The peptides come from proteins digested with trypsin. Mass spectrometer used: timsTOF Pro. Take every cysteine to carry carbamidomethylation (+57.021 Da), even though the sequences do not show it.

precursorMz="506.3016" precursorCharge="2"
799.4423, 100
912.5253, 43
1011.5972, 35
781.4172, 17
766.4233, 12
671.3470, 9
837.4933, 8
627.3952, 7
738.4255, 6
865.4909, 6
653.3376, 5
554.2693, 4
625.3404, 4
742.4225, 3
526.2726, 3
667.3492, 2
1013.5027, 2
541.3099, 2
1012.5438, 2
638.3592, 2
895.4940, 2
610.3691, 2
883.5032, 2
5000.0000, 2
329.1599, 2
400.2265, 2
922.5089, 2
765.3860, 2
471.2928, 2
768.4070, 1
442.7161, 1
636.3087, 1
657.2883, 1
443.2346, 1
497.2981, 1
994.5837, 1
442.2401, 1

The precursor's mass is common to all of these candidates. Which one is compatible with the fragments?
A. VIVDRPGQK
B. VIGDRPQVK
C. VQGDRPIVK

Candidate B, VIGDRPQVK. Count of matched b and y ions: 4 for A, 10 for B and 4 for C.

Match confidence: 99%
Peak annotations: 471.2928 [y4] | 627.3952 [y5 +R] | 742.4225 [y6 +D] | 799.4423 [y7 +G] | 400.2265 [y7 2+] | 912.5253 [y8 +I] | 541.3099 [b5] | 638.3592 [b6 +P] | 766.4233 [b7 +Q] | 865.4909 [b8 +V] | 610.3691 [y5-NH3] | 895.4940 [y8-NH3] | 738.4255 [a7] | 837.4933 [a8] | 497.2981 [precursor-H2O 2+] | 1011.5972 [precursor] | 329.1599 [GDR internal] | 442.2401 [IGDR internal]